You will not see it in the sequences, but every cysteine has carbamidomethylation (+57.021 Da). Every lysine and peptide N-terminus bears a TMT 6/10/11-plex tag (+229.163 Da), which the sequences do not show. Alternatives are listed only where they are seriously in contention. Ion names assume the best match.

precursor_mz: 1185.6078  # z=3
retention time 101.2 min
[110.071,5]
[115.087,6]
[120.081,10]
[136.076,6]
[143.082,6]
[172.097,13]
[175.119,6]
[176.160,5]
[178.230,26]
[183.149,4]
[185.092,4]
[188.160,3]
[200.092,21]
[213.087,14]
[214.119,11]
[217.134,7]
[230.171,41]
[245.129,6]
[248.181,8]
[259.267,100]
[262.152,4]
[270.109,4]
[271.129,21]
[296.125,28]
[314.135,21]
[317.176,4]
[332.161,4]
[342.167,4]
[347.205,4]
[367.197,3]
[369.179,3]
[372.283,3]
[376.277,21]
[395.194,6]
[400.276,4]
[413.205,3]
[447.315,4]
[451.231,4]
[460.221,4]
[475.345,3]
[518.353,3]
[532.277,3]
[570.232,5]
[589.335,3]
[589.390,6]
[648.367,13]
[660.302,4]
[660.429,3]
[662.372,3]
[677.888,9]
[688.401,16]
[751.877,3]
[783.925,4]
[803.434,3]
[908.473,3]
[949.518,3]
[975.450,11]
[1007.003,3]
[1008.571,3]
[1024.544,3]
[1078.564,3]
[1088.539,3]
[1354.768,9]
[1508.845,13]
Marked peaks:
120.081: Imm-F
136.076: Imm-Y
230.171: tag ion
376.277: y1
447.315: y2
518.353: y3
589.390: y4
648.367: b3
660.429: y5
751.877: b11²⁺
1007.003: b17²⁺
1008.571: y8
1024.544: b7
Candidate: RFN[Deamidated]ASFAYTVDGGPLGELEYESFNAAAAK (fairly high)
PTMs: deamidation on N3; Calculated monoisotopic mass: 3553.7771 Da; Source protein: Peptidase T (pepT, P55179); Protein positions: 189-217; Measured neutral mass: 3553.802 Da; Order taken from the database: R1-N3, A4-A7, Y8-D11, G12-E17, L18-E21, S22-N24

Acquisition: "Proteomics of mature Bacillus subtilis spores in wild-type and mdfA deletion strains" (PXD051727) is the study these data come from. The sample derives from Bacillus subtilis PY79. Sample details: strain: PY79; material: mature spores; extract: high pH reversed-phase peptide fraction; fraction: 4. The digesting enzyme was trypsin. Acquired on Orbitrap Fusion.